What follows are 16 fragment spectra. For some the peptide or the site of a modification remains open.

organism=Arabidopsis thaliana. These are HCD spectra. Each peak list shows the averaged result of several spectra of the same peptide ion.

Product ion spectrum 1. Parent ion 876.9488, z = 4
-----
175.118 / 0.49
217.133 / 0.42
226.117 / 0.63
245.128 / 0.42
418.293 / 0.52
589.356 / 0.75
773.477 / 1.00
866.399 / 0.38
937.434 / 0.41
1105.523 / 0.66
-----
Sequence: (+304.21)-LGNALVQDPQMSPFLEALGNPAASEQFAER, 0.60
Explained peaks: 175.118 is y1, 217.133 is internal PF-CO, 226.117 is internal PQ, 245.128 is internal PF, 418.293 is b1, 589.356 is b3, 773.477 is b5, 866.399 is y7, 937.434 is y8, 1105.523 is y10

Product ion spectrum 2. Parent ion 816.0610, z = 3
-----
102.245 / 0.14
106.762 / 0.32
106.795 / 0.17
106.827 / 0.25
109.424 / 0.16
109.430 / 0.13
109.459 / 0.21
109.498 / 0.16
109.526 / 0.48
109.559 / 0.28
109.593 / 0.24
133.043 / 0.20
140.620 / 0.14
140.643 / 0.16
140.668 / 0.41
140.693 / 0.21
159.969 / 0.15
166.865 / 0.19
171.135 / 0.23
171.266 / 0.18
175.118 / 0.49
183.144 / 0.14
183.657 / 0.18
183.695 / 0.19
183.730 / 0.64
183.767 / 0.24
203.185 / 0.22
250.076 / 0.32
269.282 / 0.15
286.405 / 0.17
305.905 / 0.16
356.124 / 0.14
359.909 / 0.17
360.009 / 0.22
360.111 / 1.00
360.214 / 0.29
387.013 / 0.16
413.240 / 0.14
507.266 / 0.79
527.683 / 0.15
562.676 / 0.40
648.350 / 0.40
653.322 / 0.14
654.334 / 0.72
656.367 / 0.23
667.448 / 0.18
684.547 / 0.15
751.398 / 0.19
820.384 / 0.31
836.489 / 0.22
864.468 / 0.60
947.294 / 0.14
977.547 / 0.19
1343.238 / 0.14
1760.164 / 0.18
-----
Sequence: (+304.21)-SDFPIIC(+57.02)ESC(+57.02)LGDNPYVR, 0.90
Bond coverage: 8 of 17
Explained peaks: 133.043 is Imm-C(cam), 175.118 is y1, 507.266 is b2, 648.350 is y5, 654.334 is b3, 751.398 is b4, 820.384 is y7, 864.468 is b5, 977.547 is b6

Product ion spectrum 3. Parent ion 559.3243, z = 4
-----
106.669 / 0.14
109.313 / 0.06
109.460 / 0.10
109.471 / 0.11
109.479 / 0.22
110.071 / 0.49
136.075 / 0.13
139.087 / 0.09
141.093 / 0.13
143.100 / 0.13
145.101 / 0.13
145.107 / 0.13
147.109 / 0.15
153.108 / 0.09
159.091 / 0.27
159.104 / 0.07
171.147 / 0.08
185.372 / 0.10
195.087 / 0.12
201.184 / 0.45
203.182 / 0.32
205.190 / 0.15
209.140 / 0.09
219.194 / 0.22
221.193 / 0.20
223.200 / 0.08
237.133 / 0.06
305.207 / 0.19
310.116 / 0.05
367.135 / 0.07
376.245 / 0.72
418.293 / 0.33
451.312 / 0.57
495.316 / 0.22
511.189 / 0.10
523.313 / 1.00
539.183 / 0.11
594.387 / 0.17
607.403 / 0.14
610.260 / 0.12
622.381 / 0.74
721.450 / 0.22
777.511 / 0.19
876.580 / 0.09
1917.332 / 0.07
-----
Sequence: (+304.21)-AFVVVGDGN(+0.98)GHVGLGVK(+304.21), 0.99
Bond coverage: 8 of 16
Explained peaks: 110.071 is Imm-H, 195.087 is internal GH, 209.140 is internal HV-CO, 237.133 is internal HV, 305.207 is intact tag, 310.116 is internal N(+0.98)GH, 367.135 is internal GN(+0.98)GH, 376.245 is b1, 451.312 is y1, 495.316 is a2, 523.313 is b2, 594.387 is a3, 607.403 is y3, 622.381 is b3, 721.450 is b4, 777.511 is y5, 876.580 is y6

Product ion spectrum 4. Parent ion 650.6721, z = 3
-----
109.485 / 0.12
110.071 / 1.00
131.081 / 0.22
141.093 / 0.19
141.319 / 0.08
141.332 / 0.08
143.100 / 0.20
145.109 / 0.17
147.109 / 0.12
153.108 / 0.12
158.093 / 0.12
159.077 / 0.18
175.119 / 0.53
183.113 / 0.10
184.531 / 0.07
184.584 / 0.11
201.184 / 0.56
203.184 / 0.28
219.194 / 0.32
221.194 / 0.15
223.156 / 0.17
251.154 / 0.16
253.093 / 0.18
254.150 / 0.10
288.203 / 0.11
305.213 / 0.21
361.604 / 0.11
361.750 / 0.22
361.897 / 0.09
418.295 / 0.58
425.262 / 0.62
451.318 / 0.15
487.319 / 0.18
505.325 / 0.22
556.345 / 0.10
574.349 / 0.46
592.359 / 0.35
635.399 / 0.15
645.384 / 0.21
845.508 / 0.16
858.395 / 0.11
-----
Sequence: (+304.21)-LSSALSAASSAC(+57.02)DHIR, 0.90
Bond coverage: 7 of 15
Explained peaks: 110.071 is Imm-H, 131.081 is internal SA-CO, 158.093 is y1-NH3, 159.077 is internal SA, 175.119 is y1, 223.156 is internal HI-CO, 251.154 is internal HI, 253.093 is internal DH, 288.203 is y2, 305.213 is intact tag, 418.295 is b1, 425.262 is y3, 487.319 is b2-H2O, 505.325 is b2, 574.349 is b3-H2O, 592.359 is b3, 645.384 is b4-H2O, 845.508 is b6-H2O, 858.395 is y7

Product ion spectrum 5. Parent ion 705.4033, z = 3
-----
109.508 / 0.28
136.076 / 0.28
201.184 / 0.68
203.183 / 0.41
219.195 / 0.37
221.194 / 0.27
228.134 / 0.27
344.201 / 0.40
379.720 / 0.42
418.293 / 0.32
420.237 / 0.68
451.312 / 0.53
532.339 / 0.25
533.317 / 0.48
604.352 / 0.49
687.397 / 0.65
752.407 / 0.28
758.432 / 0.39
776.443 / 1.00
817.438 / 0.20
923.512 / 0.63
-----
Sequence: (+304.21)-DLATAFLNVLGN(+0.98)EK(+304.21), 0.85; else (+304.21)-DLATAFLN(+0.98)VLGNEK(+304.21), 0.10
Bond coverage: 7 of 13
Explained peaks (best match): 228.134 is internal LN, 420.237 is b1, 451.312 is y1, 533.317 is b2, 604.352 is b3, 687.397 is b4-H2O, 752.407 is y4, 758.432 is b5-H2O, 776.443 is b5, 923.512 is b6

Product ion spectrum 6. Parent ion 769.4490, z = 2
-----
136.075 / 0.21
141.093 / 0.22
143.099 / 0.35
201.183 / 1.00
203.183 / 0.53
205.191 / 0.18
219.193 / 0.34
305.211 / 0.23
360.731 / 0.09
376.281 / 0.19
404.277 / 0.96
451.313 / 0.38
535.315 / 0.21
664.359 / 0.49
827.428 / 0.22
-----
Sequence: (+304.21)-VMEYFIK(+304.21), 0.99
Bond coverage: 5 of 6
Explained peaks: 136.075 is Imm-Y, 305.211 is intact tag, 376.281 is a1, 404.277 is b1, 451.313 is y1, 535.315 is b2, 664.359 is b3, 827.428 is b4

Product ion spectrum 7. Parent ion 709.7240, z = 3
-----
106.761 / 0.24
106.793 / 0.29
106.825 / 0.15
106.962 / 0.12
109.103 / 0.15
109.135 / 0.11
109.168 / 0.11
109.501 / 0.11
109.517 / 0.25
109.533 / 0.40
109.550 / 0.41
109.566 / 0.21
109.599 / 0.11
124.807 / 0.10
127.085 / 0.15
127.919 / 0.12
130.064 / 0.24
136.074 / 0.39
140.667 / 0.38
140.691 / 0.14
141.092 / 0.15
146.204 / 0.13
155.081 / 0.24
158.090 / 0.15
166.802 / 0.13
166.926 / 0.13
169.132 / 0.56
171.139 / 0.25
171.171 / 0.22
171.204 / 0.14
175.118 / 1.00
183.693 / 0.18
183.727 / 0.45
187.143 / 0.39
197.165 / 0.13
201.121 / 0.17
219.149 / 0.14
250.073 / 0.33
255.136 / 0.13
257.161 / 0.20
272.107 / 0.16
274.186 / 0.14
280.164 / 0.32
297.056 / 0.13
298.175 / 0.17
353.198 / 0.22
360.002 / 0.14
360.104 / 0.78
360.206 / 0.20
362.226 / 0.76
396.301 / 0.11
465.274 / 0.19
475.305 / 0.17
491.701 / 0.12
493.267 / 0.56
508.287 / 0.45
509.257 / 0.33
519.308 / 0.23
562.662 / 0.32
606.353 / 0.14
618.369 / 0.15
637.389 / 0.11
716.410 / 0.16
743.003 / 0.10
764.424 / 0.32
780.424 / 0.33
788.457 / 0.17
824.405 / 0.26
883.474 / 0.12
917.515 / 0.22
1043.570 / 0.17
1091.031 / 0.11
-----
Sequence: (+304.21)-GM(+15.99)LTGPVTILNW(+15.99)SFVR, 0.90
Bond coverage: 7 of 15
Explained peaks: 158.090 is y1-NH3, 175.118 is y1, 257.161 is y2-NH3, 274.186 is y2, 280.164 is internal PVT-H2O, 298.175 is internal PVT, 362.226 is b1, 508.287 is y4, 509.257 is b2, 780.424 is b5, 824.405 is y6, 883.474 is y15^2

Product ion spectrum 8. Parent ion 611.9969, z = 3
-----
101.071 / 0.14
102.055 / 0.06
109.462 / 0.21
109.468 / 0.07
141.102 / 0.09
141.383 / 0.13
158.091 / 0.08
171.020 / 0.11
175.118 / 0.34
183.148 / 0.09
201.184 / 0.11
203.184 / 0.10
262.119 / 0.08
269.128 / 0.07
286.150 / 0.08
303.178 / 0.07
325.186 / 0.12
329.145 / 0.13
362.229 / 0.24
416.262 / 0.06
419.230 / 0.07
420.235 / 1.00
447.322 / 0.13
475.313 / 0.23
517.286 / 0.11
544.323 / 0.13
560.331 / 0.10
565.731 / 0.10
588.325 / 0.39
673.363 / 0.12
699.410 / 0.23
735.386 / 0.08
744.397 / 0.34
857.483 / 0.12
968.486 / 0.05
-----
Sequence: (+304.21)-DPAFNQLAEQLQR, 0.99
Bond coverage: 11 of 12
Explained peaks: 101.071 is Imm-Q, 102.055 is Imm-E, 158.091 is y1-NH3, 175.118 is y1, 262.119 is internal FN, 286.150 is y2-NH3, 303.178 is y2, 329.145 is internal AEQ, 416.262 is y3, 420.235 is b1, 517.286 is b2, 544.323 is y4, 560.331 is a3, 588.325 is b3, 673.363 is y5, 735.386 is b4, 744.397 is y6, 857.483 is y7, 968.486 is y8-NH3

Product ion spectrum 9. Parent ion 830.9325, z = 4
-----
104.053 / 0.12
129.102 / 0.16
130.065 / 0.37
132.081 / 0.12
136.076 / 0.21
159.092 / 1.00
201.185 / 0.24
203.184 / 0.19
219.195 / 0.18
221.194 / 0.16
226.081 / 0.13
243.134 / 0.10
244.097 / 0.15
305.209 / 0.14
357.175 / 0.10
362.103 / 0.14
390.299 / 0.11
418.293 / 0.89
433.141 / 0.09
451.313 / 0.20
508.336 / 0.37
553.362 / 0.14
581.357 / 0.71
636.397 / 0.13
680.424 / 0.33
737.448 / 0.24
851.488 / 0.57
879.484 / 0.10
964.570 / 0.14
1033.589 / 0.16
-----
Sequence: (+304.21)-LYVGNLSWGVDDMALENLFNEQGK(+304.21), 0.90
Bond coverage: 10 of 23
Explained peaks: 104.053 is Imm-M, 136.076 is Imm-Y, 159.092 is Imm-W, 243.134 is internal LE, 305.209 is intact tag, 357.175 is internal LEN, 362.103 is internal DDM, 390.299 is a1, 418.293 is b1, 433.141 is internal DDMA, 451.313 is y1, 508.336 is y2, 553.362 is a2, 581.357 is b2, 636.397 is y3, 680.424 is b3, 737.448 is b4, 851.488 is b5, 879.484 is y5, 964.570 is b6, 1033.589 is b7-H2O

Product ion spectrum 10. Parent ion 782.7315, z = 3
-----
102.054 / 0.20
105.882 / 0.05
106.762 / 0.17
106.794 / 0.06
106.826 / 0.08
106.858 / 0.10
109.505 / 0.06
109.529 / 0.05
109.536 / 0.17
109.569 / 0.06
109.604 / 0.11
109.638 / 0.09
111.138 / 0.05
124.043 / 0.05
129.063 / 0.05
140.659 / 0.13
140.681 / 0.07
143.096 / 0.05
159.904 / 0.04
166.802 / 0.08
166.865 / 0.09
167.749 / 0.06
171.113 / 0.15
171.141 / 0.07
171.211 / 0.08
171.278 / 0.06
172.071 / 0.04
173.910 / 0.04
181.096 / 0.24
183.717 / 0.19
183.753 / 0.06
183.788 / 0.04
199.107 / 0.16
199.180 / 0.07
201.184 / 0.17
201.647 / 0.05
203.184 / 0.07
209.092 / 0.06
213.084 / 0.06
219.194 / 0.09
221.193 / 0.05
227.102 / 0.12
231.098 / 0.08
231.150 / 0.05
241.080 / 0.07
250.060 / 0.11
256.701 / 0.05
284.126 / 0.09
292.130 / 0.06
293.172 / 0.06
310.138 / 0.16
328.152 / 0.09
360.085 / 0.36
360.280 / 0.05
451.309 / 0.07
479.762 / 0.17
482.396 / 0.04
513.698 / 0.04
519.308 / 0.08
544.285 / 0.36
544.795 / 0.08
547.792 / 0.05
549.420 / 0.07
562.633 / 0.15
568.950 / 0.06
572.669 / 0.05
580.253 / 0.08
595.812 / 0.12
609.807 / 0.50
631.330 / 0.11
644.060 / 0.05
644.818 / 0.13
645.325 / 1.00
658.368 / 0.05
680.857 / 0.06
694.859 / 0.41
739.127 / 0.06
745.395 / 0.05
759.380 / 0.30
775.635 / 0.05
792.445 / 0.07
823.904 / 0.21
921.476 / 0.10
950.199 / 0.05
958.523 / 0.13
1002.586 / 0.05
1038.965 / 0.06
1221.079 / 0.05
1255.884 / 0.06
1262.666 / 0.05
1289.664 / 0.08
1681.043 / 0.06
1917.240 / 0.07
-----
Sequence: (+304.21)-VDRPADEMAVEEPTEIIGA, 0.90
Bond coverage: 8 of 18
Explained peaks: 102.054 is Imm-E, 129.063 is y2-H2O, 284.126 is internal PAD, 310.138 is internal EPT-H2O, 328.152 is internal EPT, 479.762 is b6^2, 519.308 is b2, 544.285 is b7^2, 544.795 is b7^2 isotope, 609.807 is b8^2, 645.325 is b9^2, 694.859 is b10^2, 759.380 is b11^2, 823.904 is b12^2, 958.523 is b6

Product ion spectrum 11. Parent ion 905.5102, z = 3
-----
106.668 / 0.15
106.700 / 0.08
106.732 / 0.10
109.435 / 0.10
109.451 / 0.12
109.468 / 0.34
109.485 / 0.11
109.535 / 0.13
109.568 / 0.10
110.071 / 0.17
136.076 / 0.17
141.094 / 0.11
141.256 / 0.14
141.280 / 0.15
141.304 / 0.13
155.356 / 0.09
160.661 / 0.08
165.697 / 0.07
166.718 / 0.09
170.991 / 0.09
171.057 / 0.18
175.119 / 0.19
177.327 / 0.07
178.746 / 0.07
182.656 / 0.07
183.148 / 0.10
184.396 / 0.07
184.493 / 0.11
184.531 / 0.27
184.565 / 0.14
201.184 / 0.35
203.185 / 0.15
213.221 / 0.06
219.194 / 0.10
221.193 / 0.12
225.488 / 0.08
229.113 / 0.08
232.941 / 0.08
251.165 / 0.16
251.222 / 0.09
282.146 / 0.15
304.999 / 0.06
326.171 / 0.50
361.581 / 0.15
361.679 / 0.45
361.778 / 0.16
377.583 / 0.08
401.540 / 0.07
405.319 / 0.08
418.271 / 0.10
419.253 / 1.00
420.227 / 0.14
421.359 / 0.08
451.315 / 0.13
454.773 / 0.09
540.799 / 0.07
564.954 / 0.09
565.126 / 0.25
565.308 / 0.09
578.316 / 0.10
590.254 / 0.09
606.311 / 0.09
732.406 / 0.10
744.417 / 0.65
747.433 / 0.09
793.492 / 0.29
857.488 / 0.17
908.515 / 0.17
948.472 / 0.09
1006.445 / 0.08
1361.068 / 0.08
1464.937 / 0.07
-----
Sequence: (+304.21)-NPLDLLPPSPMVLDDWK(+304.21)R, 0.90
Bond coverage: 7 of 17
Explained peaks: 175.119 is y1, 282.146 is internal PPS, 326.171 is internal PLD, 419.253 is b1, 454.773 is y4^2, 732.406 is y9^2, 744.417 is b4, 793.492 is y3, 857.488 is b5, 908.515 is y4

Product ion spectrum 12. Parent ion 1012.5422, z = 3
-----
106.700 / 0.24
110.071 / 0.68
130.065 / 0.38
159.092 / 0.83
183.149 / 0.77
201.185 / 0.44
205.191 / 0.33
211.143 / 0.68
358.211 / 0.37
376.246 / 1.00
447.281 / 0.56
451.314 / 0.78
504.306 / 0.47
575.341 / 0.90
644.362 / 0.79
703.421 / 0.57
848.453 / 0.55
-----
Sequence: (+304.21)-AAGASWIQLDEPLFVMDLEGHK(+304.21), 0.90
Bond coverage: 6 of 21
Explained peaks: 110.071 is Imm-H, 159.092 is Imm-W, 183.149 is internal PL-CO, 211.143 is internal PL, 358.211 is internal PLF, 376.246 is b1, 447.281 is b2, 451.314 is y1, 504.306 is b3, 575.341 is b4, 644.362 is b5-H2O, 848.453 is b6

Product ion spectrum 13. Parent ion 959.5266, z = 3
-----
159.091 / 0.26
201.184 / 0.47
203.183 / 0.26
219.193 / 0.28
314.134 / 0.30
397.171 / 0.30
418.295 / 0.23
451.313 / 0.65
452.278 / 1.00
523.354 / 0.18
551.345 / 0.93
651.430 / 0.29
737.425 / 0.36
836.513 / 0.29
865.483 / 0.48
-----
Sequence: (+304.21)-FVWQSFDSPTDTLLVGQSLK(+304.21), 0.90
Bond coverage: 7 of 19
Explained peaks: 159.091 is Imm-W, 314.134 is internal PTD, 451.313 is y1, 452.278 is b1, 523.354 is a2, 551.345 is b2, 651.430 is y3, 737.425 is b3, 836.513 is y5, 865.483 is b4

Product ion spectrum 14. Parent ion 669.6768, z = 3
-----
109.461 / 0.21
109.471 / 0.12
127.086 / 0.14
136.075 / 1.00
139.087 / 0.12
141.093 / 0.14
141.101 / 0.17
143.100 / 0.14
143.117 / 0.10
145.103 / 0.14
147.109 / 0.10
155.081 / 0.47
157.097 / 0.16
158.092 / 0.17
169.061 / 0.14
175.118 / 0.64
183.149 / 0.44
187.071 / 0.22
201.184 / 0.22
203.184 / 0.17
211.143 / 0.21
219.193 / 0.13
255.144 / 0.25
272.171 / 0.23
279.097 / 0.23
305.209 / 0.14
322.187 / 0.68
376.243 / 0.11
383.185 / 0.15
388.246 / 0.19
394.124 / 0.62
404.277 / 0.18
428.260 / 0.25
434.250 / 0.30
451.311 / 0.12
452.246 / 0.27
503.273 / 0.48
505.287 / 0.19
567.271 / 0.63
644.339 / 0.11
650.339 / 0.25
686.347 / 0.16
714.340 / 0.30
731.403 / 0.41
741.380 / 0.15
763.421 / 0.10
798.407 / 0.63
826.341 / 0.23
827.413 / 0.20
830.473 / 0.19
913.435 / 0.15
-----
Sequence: (+304.21)-M(+15.99)DFIPGIDGPSEGVPR, 0.99
Bond coverage: 10 of 15
Explained peaks: 158.092 is y1-NH3, 175.118 is y1, 255.144 is y2-NH3, 272.171 is y2, 305.209 is intact tag, 383.185 is internal PGID, 428.260 is y4, 452.246 is b1, 503.273 is b2-CH4SO, 567.271 is b2, 644.339 is y6, 650.339 is b3-CH4SO, 686.347 is a3, 714.340 is b3, 741.380 is y7, 763.421 is b4-CH4SO, 798.407 is y8, 913.435 is y9

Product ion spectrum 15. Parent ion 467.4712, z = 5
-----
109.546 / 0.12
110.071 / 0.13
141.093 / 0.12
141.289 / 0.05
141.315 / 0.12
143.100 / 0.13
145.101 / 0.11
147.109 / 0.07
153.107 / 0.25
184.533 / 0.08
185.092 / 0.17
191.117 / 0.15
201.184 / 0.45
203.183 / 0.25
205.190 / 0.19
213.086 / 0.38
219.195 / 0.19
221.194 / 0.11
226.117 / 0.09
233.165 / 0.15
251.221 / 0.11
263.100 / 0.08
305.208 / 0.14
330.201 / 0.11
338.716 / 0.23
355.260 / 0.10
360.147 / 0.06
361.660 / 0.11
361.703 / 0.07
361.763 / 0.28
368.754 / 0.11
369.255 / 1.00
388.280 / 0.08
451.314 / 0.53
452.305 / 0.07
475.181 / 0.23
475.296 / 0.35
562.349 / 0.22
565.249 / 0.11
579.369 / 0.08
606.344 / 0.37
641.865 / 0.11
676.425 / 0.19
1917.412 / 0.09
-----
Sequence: (+304.21)-K(+304.21)PDFDAFIDPQK(+304.21), 0.99
Bond coverage: 7 of 11
Explained peaks: 305.208 is intact tag, 330.201 is y3-NH3^2, 338.716 is y3^2, 360.147 is internal PDF, 369.255 is b1^2, 451.314 is y1, 475.181 is internal PDFD, 475.296 is b3^2, 562.349 is y2-NH3, 579.369 is y2, 606.344 is b5^2, 641.865 is b6^2, 676.425 is y3

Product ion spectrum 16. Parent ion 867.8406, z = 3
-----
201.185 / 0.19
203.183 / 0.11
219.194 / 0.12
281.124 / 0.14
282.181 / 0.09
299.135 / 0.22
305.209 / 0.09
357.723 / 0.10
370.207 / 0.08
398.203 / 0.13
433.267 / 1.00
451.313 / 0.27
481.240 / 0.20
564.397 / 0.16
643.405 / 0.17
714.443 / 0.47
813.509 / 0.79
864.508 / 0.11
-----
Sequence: (+304.21)-QPIAVPSNVTIALEGQDLK(+304.21), 0.90
Bond coverage: 7 of 18
Explained peaks: 281.124 is internal PSN-H2O, 282.181 is internal PIA, 299.135 is internal PSN, 305.209 is intact tag, 398.203 is internal VPSN, 433.267 is b1, 451.313 is y1, 564.397 is y2, 643.405 is b3, 714.443 is b4, 813.509 is b5, 864.508 is y5